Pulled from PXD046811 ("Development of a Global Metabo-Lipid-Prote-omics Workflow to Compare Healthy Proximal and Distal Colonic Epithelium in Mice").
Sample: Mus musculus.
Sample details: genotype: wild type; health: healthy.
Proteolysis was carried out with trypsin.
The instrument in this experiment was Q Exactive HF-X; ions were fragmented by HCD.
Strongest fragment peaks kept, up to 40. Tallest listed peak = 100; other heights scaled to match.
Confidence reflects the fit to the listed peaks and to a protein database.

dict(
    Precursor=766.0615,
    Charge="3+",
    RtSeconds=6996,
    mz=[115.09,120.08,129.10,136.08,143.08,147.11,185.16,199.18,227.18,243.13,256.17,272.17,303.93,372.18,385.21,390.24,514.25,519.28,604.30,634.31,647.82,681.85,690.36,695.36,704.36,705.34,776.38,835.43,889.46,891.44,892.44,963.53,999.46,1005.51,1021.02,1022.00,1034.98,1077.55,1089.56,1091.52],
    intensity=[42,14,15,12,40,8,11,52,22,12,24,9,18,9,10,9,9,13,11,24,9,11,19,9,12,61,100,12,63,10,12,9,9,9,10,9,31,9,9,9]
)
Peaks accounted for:
147.11 y1
390.24 y4
519.28 y5
634.31 y6
705.34 y7
776.38 y8
889.46 y9
1089.56 y11
835.43 y16++
1021.02 y19++
1077.55 y20++
143.08 b1
256.17 b2
385.21 b3
514.25 b4
963.53 b8
604.30 b10++
647.82 b11++
704.36 b12++
129.10 y1-H2O
695.36 b12-H2O++
115.09 a1
199.18 internal LL-CO
227.18 internal LL
243.13 internal LE
372.18 internal LEE
Interpretation: [Carbamyl]-VLEELHKAEDSLLAADETAAK - fairly high
Modified residues: carbamylation on the N-terminus
Formula: C98H162N26O37
Calculated monoisotopic mass: 2295.1594 Da
Intensity explained: 77%
Taxon: Mus musculus
Neutral mass: 2295.163 Da